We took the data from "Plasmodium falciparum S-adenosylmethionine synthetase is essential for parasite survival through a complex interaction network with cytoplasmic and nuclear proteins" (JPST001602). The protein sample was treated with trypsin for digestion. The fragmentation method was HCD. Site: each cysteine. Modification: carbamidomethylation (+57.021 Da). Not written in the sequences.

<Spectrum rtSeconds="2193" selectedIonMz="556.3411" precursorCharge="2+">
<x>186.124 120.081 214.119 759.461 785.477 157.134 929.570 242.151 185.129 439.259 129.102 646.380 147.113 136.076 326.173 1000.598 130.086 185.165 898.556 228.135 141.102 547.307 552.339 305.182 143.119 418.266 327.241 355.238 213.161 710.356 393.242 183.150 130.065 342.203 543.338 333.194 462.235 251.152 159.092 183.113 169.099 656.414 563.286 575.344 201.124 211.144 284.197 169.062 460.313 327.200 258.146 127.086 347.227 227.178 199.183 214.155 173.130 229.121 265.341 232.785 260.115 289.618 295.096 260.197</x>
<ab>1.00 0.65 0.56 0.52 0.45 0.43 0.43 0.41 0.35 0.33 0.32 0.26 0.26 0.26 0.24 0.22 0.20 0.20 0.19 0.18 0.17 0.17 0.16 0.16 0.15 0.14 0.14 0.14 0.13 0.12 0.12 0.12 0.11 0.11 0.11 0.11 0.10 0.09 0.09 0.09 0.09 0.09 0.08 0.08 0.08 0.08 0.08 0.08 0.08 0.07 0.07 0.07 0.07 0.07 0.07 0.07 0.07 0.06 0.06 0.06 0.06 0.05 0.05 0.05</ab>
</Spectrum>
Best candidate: NVLPIDLISK
How sure: very high
Elemental formula: C51H90N12O15 | Calculated monoisotopic mass: 1110.6649 Da | Precursor error: +2.5 ppm
Fragment annotation:
186.124 a2
214.119 b2
785.477 y7
439.259 int(LPID)
129.102 y1-H2O
147.113 y1
326.173 int(PID)
130.086 y1-NH3
898.556 y8
552.339 int(PIDLI)
393.242 y7²⁺
342.203 int(IDL)
575.344 y5
460.313 y4
327.200 b3
347.227 y3